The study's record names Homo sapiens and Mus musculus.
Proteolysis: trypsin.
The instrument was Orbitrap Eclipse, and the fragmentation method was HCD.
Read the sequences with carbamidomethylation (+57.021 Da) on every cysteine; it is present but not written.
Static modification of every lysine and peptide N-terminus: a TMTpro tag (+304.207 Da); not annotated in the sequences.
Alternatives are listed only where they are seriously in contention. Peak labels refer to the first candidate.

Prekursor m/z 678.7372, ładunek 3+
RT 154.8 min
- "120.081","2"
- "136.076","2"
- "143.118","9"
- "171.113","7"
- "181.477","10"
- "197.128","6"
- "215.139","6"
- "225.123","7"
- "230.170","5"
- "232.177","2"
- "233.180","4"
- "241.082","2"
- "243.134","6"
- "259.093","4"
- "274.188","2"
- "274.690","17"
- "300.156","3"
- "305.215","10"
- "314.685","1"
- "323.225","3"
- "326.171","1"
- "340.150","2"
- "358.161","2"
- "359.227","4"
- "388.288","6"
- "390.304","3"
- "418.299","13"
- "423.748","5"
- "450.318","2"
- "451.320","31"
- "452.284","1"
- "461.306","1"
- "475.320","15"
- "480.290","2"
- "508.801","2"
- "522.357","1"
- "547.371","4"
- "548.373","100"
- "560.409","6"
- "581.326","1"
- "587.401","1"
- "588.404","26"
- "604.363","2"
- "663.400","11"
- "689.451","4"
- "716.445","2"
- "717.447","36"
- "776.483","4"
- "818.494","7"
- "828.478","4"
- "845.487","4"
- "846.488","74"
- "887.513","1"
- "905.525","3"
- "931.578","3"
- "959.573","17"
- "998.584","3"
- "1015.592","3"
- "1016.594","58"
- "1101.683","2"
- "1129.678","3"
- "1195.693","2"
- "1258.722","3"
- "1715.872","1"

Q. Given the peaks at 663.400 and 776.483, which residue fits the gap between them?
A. Spacing 113.083 -> leucine or isoleucine (L/I), residue mass 113.084.

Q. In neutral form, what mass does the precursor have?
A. Computed: 2033.190 Da. Method: (m/z − 1.00728) × 3.

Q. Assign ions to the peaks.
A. [(451.320, "y1"), (548.373, "y2"), (274.690, "y2++"), (663.400, "y3"), (776.483, "y4"), (905.525, "y5"), (418.299, "b1"), (475.320, "b2"), (588.404, "b3"), (717.447, "b4"), (846.488, "b5"), (959.573, "b6"), (1016.594, "b7"), (1129.678, "b8"), (1258.722, "b9"), (887.513, "y5-H2O"), (828.478, "b5-H2O"), (998.584, "b7-H2O"), (390.304, "a1"), (560.409, "a3"), (689.451, "a4"), (818.494, "a5"), (931.578, "a6"), (1101.683, "a8"), (143.118, "int. GL-CO"), (171.113, "int. GL"), (215.139, "int. LE-CO"), (225.123, "int. LE-H2O"), (241.082, "int. EE-H2O"), (243.134, "int. LE"), (259.093, "int. EE"), (300.156, "int. GLE"), (326.171, "int. LDP"), (340.150, "int. ELD-H2O"), (358.161, "int. ELD"), (305.215, "whole tag")]

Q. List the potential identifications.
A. LGLEELGIELDPK - confident